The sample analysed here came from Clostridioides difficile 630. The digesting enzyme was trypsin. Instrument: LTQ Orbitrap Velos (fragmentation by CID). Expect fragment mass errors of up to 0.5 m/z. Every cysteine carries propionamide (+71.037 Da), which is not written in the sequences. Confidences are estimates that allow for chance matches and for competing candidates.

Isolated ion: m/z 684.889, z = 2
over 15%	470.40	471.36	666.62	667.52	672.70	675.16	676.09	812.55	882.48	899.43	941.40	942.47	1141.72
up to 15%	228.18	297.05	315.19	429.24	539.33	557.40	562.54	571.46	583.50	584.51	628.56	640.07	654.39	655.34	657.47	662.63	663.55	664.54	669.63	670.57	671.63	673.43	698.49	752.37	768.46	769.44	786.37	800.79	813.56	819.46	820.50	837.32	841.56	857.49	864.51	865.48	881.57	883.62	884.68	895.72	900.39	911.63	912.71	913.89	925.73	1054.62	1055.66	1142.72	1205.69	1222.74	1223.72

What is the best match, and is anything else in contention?
LNSLENDIPLLK
ID confidence: 0.99
Not ruled out: none

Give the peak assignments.
470.40 → y4
583.50 → y5
698.49 → y6
812.55 → y7
941.40 → y8
1054.62 → y9
1141.72 → y10
571.46 → y10^2
628.56 → y11^2
228.18 → b2
315.19 → b3
557.40 → b5
786.37 → b7
899.43 → b8
1222.74 → b11
562.54 → y10-H2O^2
539.33 → b5-H2O
654.39 → b6-NH3
768.46 → b7-H2O
769.44 → b7-NH3
881.57 → b8-H2O
882.48 → b8-NH3
1205.69 → b11-NH3
676.09 → prec-H2O^2
584.51 → y5 M+1
813.56 → y7 M+1
883.62 → b8-NH3 M+1
900.39 → b8 M+1
942.47 → y8 M+1
1055.66 → y9 M+1
1142.72 → y10 M+1
1223.72 → b11 M+1

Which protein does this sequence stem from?
Putative component of 'biosynthetic module' domain-containing protein (CD630_16380, Q186J4), residues 500 to 511.

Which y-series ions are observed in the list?
y4, y5, y6, y7, y8, y9, y10 and y11.

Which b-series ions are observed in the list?
b2, b3, b5, b7, b8 and b11.

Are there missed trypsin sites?
Missed cleavages: none.